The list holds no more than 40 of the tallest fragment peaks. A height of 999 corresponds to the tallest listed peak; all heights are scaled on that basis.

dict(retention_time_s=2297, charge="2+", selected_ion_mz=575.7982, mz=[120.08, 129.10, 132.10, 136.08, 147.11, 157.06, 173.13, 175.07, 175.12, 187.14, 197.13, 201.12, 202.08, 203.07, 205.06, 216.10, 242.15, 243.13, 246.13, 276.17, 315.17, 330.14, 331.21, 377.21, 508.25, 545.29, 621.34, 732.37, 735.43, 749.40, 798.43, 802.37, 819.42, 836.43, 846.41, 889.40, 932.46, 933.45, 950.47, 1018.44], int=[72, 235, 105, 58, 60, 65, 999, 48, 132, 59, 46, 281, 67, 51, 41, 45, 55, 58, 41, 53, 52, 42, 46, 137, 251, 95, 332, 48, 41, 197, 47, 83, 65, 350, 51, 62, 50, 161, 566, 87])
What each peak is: a2 at 173.13, y1 at 175.12, b2 at 201.12, internal NS at 202.08, internal SQ at 216.10, internal QL at 242.15, y2 at 276.17, b3 at 315.17, y3 at 377.21, y4 at 508.25, y5 at 621.34, y6-17 at 732.37, y6 at 749.40, y7 at 836.43, y8-18 at 932.46, y8-17 at 933.45, y8 at 950.47
Peptide call: SLNSQLMTTR
Certainty: 99%
Runners-up: -
PTMs: none | Formula: C46H83N15O17S | Calculated monoisotopic mass: 1149.5812 Da | Matched intensity: 71% | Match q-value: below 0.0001 | Source protein: S-layer protein (Ferpe_0779, H9UBK3) | Residues: 396-405 | Observed mass: 1149.582 Da | Specificity: one end was not made by the enzyme

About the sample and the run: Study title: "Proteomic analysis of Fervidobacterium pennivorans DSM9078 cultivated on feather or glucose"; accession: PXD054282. The sample was taken from Fervidobacterium pennivorans DSM 9078. Sample details: strain: DSM 9078; genome: CP003260. The peptides result from digestion with trypsin. Instrument used: Orbitrap Exploris 480.